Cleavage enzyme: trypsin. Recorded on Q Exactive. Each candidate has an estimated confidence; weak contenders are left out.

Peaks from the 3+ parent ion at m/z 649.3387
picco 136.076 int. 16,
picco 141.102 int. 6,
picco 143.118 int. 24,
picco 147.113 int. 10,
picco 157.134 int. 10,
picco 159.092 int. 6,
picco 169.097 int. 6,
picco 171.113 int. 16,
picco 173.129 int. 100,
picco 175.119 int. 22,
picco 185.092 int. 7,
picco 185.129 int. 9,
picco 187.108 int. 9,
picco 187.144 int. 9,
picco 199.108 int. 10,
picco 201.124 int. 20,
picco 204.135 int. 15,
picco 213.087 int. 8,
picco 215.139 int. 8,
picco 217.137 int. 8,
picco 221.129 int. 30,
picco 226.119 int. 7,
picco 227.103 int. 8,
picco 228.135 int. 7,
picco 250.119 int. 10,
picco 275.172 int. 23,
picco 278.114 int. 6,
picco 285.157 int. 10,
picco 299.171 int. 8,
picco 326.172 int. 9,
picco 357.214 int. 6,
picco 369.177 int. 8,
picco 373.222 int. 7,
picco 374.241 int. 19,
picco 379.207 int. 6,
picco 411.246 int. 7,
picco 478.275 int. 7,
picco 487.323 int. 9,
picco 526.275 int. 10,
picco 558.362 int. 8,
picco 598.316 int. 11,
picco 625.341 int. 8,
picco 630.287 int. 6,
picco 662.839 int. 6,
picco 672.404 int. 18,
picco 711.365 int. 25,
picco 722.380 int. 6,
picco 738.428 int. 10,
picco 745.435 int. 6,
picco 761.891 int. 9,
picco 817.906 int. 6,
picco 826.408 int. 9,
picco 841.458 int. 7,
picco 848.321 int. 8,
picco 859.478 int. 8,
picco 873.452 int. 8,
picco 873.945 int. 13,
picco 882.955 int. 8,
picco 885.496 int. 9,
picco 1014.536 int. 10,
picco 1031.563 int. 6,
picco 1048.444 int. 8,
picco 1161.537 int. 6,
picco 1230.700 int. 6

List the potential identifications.
TVGM(ox)VHEYDLLNALVAGK
Confidence: 0.99
Competing matches: none found

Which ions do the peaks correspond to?
147.113 is y1, 204.135 is y2, 275.172 is y3, 374.241 is y4, 487.323 is y5, 558.362 is y6, 672.404 is y7, 873.452 is y16++, 201.124 is b2, 1048.444 is b9, 1161.537 is b10, 187.108 is y2-NH3, 357.214 is y4-NH3, 173.129 is a2, 228.135 is int(VAG), 299.171 is int(LNA), 136.076 is imm. Y

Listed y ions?
y1, y2, y3, y4, y5, y6, y7 and y16.

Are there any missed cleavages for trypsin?
No.